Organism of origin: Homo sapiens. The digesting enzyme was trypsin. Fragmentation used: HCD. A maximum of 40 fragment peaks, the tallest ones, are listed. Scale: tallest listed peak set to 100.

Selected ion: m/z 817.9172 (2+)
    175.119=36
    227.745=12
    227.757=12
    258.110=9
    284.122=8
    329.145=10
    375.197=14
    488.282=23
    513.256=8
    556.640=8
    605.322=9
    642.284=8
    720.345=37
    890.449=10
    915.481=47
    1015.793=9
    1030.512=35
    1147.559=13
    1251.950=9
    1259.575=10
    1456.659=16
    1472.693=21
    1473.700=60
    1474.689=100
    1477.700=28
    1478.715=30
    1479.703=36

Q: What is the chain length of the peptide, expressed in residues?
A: Its length is 12 residues.

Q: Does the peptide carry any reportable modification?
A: Yes, the peptide is modified: a TMTpro tag on the N-terminus.

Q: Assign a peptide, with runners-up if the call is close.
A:
1. (+304.21)-ANDDVAQEIAER (99%)

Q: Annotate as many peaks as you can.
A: y1 at 175.119; internal-AQE at 329.145; y3 at 375.197; y4 at 488.282; b3 at 605.322; b4 at 720.345; b6 at 890.449; y8 at 915.481; y9 at 1030.512; b8 at 1147.559; y11 at 1259.575

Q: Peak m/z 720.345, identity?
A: m/z 720.345 is b4: the first 4 residues (ANDD), charge 1+.

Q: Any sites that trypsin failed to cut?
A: No site was missed.

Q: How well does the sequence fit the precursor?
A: The deviation from the calculated m/z of 817.9189 is -2.1 ppm.